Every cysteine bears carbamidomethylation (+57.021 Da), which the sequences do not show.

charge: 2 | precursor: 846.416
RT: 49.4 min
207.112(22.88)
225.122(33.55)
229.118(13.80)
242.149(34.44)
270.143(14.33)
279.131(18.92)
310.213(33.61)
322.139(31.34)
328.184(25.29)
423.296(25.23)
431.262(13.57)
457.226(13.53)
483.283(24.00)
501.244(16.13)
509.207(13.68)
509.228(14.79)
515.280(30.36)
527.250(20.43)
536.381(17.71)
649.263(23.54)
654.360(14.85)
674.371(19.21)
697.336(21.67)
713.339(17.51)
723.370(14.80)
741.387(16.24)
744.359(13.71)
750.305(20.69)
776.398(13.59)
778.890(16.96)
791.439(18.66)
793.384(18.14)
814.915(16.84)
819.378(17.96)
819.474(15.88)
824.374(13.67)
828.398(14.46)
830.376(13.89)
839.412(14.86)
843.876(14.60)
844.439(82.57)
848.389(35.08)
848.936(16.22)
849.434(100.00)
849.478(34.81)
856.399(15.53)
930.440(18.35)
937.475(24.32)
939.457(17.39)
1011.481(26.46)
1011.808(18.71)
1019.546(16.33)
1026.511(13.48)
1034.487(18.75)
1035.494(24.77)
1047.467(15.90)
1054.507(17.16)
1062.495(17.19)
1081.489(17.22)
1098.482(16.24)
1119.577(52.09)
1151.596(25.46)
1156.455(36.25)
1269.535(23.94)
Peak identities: 649.263 -> y5+, 750.305 -> y6+ +T, 1156.455 -> y9+ +DQY, 1269.535 -> y10+ +L, 310.213 -> b3+ +LPV, 423.296 -> b4+ +I, 536.381 -> b5+ +L
Peptide candidates:
#1 LPVILDQYTPDM(+15.99)DR, very likely, 90%
Modifications: oxidation on M12 | Elemental formula: C74H118N18O25S | Measured neutral mass: 1690.817 Da | Residues whose order the peaks leave open: L1-V3, D6-Y8, P10-R14

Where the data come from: Derived from Arabidopsis thaliana. Cleavage enzyme: trypsin. The spectra were recorded on maXis.